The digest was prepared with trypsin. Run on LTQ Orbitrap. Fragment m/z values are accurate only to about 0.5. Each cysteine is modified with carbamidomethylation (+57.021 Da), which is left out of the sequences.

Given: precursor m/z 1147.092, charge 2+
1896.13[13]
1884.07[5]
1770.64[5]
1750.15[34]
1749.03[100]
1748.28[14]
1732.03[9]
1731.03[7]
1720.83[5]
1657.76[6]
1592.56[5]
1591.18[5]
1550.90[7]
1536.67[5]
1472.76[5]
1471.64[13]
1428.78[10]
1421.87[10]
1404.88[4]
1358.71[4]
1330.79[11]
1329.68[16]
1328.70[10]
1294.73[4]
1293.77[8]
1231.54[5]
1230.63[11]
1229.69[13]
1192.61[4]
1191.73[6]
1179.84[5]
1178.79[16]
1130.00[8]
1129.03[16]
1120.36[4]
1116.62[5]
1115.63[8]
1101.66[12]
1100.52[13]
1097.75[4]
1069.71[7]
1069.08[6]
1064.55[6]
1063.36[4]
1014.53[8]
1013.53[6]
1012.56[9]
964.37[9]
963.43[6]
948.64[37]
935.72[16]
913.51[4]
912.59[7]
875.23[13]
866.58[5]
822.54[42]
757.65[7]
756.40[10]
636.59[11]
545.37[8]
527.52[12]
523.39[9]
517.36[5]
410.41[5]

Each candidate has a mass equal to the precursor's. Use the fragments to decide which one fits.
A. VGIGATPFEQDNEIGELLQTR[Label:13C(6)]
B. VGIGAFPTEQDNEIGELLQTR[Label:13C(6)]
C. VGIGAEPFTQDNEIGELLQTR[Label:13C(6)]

It's B: VGIGAFPTEQDNEIGELLQTR[Label:13C(6)].

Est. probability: 99%
Ion assignments: 1749.03 (y15); 822.54 (y7); 948.64 (y16 2+); 1750.15 (y15 isotope); 1178.79 (y10); 935.72 (y8); 1229.69 (b12); 1896.13 (y16); 875.23 (y15 2+); 527.52 (b6-H2O); 636.59 (y5); 1230.63 (b12 isotope); 1421.87 (y12); 523.39 (y4); 1732.03 (y15-NH3); 1012.56 (y18 2+); 1115.63 (b11); 545.37 (b6); 1293.77 (y11); 1731.03 (y15-H2O); 1550.90 (y13); 1657.76 (b16); 1069.08 (y19 2+); 1116.62 (b11 isotope); 1884.07 (b18); 410.41 (y3); 1179.84 (y10 isotope); 517.36 (a6); 1404.88 (y12-NH3); 1358.71 (b13); 1294.73 (y11 isotope)